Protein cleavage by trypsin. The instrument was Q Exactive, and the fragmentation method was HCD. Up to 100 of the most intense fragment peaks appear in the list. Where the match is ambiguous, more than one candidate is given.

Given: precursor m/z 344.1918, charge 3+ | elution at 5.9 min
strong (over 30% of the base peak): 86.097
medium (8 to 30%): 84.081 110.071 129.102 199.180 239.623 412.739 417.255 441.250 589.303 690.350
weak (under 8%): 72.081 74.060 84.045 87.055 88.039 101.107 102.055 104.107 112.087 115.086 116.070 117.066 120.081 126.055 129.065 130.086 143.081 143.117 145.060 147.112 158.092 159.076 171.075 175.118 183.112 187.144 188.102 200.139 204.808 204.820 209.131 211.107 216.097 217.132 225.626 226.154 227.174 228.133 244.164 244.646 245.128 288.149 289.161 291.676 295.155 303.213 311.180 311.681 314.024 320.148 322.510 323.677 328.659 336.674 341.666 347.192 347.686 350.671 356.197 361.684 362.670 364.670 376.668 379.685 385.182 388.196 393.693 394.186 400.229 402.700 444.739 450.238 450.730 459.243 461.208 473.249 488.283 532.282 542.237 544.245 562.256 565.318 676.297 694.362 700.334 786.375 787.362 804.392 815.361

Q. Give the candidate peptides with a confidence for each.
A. LLNTGDNRK
Conf.: near certain, 99%
Other contenders: n/a

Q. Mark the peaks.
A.
y1²⁺ 74.060
Imm-K-NH3 84.081
Imm-L/I 86.097
Imm-N 87.055
Imm-D 88.039
Imm-K 101.107
Imm-R-NH3 112.087
y1-H2O 129.102
y1-NH3 130.086
y1 147.112
int. TG 159.076
int. NT-CO 188.102
a2 199.180
int. LN-CO 200.139
y3²⁺ 209.131
int. NT 216.097
b2 227.174
int. LN 228.133
y5²⁺ 295.155
y2 303.213
y6-H2O²⁺ 336.674
y7-H2O²⁺ 393.693
y7-NH3²⁺ 394.186
y3-NH3 400.229
y7²⁺ 402.700
y3 417.255
y8-H2O²⁺ 450.238
y8-NH3²⁺ 450.730
y8²⁺ 459.243
y4 532.282
y5 589.303
y6 690.350
y7-H2O 786.375
y7-NH3 787.362
y7 804.392

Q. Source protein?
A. Small ribosomal subunit protein mS39 (Ptcd3, Q14C51), residues 438 to 446.

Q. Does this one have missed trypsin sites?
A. Missed after R8; count 1.

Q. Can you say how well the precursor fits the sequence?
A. Error -3.0 ppm vs. calculated m/z 344.1928.